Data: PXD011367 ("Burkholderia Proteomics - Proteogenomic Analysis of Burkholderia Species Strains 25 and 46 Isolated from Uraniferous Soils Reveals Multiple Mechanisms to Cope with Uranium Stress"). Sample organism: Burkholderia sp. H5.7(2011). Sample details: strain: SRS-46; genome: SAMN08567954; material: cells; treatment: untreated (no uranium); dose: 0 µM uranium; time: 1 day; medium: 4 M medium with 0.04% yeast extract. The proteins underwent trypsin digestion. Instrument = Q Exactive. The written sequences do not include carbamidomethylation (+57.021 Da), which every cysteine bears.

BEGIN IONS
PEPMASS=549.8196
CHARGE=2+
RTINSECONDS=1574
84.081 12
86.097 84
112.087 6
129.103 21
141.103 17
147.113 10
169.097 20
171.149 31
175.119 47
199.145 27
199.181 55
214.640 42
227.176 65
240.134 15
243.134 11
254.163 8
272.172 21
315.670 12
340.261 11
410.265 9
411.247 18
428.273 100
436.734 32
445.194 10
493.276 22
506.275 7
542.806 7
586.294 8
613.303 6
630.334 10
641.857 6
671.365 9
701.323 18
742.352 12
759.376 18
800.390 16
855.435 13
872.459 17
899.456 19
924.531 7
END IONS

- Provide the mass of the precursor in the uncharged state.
  1097.625 Da, obtained as 2 × (m/z − 1.00728).

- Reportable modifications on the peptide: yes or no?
  No modifications to list.

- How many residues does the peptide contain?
  It has 9 residues.

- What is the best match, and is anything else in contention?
  LLIESDPRR [99%]

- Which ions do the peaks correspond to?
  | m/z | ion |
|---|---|
| 86.097 | Imm-L/I |
| 112.087 | Imm-R-NH3 |
| 175.119 | y1 |
| 199.181 | a2 |
| 227.176 | b2 |
| 243.134 | internal IE |
| 254.163 | internal PR |
| 315.670 | y5++ |
| 340.261 | b3 |
| 410.265 | y3-H2O |
| 411.247 | y3-NH3 |
| 428.273 | y3 |
| 436.734 | y7++ |
| 445.194 | internal IESD |
| 493.276 | y8++ |
| 613.303 | y5-NH3 |
| 630.334 | y5 |
| 671.365 | b6 |
| 742.352 | y6-NH3 |
| 759.376 | y6 |
| 855.435 | y7-NH3 |
| 872.459 | y7 |